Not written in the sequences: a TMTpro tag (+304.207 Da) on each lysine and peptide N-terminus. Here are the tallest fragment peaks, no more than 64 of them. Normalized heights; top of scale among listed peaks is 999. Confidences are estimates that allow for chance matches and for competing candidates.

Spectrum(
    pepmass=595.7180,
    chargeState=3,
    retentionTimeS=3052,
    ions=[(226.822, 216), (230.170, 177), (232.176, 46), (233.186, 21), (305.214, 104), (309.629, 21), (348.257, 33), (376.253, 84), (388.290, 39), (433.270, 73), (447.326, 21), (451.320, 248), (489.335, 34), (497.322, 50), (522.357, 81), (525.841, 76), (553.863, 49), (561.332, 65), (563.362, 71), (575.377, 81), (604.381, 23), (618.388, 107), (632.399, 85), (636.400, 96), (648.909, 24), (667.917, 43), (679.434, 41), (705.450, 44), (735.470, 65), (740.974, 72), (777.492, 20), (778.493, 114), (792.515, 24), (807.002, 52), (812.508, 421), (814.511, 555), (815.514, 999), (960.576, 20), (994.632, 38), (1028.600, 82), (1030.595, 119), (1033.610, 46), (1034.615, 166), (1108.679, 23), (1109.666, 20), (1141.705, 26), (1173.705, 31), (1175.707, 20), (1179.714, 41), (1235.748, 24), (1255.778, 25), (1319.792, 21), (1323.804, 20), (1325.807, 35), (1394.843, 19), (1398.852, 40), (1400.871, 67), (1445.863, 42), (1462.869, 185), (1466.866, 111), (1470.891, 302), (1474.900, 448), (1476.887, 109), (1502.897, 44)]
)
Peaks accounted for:
451.320 y1 +K
522.357 y2 +A
636.400 y3 +N
735.470 y4 +V
648.909 y6++ +KE
705.450 y7++ +L
376.253 b1 +A
489.335 b2 +L
525.841 b4++ +KE
575.377 b5++ +V
632.399 b6++ +N
667.917 b7++ +A
618.388 y3-H2O
348.257 a1
305.214 tag ion
Peptide: ALKEVNAK
Confidence: almost certain
Mods: only the fixed ones; Theoretical neutral mass: 1784.1342 Da; Bond coverage: 6 of 7; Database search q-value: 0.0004; Neutral mass: 1784.132 Da; Order taken from the database: K3-E4

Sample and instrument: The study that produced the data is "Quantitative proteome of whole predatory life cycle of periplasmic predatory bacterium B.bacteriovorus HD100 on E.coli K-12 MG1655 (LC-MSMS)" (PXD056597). This sample is of Bdellovibrio bacteriovorus HD100 origin. The sample: strain: HD100 and K-12 MG1655; material: cell pellet; genotype: wild type; medium: Ca/HEPES buffer. Cleaved with trypsin. Instrument | Orbitrap Fusion Lumos.